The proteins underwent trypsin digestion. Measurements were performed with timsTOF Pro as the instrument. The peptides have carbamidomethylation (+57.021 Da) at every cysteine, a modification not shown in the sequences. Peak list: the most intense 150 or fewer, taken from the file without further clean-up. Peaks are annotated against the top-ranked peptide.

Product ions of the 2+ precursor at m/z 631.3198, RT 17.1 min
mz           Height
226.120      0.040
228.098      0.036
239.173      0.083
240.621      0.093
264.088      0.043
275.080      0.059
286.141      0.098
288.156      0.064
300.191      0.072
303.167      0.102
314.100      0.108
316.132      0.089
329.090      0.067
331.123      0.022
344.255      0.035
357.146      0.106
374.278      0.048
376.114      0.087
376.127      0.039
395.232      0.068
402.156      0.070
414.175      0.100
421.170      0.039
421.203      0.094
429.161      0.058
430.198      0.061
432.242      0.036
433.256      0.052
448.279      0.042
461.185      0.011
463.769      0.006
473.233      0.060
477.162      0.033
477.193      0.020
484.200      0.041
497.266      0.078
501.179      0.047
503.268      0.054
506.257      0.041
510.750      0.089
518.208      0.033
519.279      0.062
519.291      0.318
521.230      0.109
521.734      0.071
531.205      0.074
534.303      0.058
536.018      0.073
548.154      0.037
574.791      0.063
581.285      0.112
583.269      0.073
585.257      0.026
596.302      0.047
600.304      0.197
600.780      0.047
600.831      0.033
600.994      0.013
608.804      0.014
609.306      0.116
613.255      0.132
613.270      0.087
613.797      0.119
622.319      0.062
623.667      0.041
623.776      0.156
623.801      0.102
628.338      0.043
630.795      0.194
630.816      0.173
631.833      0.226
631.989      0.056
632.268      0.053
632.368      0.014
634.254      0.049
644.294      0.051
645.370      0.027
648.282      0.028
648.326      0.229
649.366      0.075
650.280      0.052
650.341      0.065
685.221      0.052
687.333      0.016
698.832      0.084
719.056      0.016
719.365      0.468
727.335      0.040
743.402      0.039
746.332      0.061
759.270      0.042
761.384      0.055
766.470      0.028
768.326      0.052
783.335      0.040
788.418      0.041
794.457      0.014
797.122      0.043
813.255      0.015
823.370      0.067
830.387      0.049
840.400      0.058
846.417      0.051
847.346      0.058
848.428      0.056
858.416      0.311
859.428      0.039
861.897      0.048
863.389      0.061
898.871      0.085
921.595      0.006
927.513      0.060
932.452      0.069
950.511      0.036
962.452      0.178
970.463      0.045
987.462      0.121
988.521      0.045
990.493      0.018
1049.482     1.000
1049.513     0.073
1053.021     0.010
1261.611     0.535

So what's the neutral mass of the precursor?
1260.625 Da; that is (m/z − 1.00728) times 2.

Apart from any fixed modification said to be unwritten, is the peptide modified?
No, there is none to report.

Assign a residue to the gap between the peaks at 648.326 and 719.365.
The difference is 71.039, which corresponds to alanine (A), residue mass 71.037.

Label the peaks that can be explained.
286.14 -> GDL internal; 300.19 -> b_3; 430.20 -> VSEN internal; 432.24 -> y_4; 519.28 -> y_5; 596.30 -> b_6-H2O; 622.32 -> precursor-H2O²⁺; 648.33 -> y_6; 719.37 -> y_7; 830.39 -> b_8; 962.45 -> y_9; 1049.48 -> y_10

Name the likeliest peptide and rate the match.
* IVSENAESGDLK (prob. 0.95)

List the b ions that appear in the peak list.
b3 and b8.

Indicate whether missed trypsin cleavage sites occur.
No.